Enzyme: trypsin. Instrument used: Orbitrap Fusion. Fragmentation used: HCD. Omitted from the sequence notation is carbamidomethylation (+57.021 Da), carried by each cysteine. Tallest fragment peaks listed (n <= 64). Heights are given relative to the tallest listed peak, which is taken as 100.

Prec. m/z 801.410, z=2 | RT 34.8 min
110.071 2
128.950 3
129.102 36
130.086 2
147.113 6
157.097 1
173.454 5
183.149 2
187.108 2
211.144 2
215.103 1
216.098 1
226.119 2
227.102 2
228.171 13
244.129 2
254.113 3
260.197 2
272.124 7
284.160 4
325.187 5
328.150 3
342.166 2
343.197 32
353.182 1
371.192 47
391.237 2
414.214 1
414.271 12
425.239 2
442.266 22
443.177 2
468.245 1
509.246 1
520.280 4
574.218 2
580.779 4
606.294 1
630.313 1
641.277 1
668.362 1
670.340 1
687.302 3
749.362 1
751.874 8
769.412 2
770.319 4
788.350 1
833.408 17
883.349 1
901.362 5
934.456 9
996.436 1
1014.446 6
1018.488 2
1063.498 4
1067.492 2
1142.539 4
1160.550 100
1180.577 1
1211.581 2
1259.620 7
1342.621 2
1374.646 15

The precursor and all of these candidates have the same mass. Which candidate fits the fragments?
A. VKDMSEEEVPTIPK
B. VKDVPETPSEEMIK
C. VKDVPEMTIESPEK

(B)

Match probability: 99%
Identified fragments: y1 (147.113) | y2 (260.197) | y3 (391.237) | y4 (520.280) | y7 (833.408) | y8 (934.456) | y9 (1063.498) | y10 (1160.550) | y10²⁺ (580.779) | y11 (1259.620) | y11²⁺ (630.313) | y12 (1374.646) | y13²⁺ (751.874) | b2 (228.171) | b3 (343.197) | b4 (442.266) | b6 (668.362) | b7 (769.412) | b11 (1211.581) | b11²⁺ (606.294) | b12 (1342.621) | y1-H2O (129.102) | y1-NH3 (130.086) | y10-H2O (1142.539) | b2-NH3 (211.144) | b3-H2O (325.187) | b4-NH3 (425.239) | b9-H2O²⁺ (468.245) | a4 (414.271) | DV-CO internal (187.108) | DV internal (215.103) | PE internal (227.102) | KD internal (244.129) | PET internal (328.150) | PSEE internal (443.177) | PSEEM internal (574.218) | PETPSE internal (641.277) | PSEEMI internal (687.302)